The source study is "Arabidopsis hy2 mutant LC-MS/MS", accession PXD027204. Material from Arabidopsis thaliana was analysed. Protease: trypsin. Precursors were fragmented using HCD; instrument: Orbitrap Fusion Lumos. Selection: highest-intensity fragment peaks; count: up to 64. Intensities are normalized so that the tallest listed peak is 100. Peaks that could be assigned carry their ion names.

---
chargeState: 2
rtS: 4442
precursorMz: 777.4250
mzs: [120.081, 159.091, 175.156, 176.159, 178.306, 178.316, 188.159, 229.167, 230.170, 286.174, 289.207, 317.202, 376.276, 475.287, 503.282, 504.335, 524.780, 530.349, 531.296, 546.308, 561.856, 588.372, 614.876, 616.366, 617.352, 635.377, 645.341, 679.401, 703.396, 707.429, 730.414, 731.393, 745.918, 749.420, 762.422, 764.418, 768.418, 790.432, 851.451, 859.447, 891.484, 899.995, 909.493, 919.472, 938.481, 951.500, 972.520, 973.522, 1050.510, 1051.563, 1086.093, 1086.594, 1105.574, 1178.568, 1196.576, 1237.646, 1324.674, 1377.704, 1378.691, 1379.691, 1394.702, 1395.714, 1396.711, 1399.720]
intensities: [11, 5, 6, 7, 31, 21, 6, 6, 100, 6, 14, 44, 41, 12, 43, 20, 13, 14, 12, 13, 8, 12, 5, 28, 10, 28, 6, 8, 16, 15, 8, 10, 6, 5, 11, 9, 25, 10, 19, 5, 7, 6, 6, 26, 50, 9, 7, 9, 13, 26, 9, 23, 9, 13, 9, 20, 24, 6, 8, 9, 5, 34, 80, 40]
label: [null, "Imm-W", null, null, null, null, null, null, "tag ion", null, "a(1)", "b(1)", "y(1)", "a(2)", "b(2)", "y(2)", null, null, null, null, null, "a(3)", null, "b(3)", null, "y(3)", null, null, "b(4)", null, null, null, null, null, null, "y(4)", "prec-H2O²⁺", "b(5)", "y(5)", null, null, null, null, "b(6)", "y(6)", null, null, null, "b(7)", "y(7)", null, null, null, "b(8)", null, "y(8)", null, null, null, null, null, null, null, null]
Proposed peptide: (+229.16)-SWLSSEMQK(+229.16) (prob. 0.99)
Mods: a TMT 6/10/11-plex tag on the N-terminus and a TMT 6/10/11-plex tag on K9; Molecular formula: C63[13C]8H114N14[15N]2O20S; Monoisotopic mass: 1552.8325 Da; Explained intensity: 51%; Bond coverage: 8 of 8; Precursor neutral mass: 1552.835 Da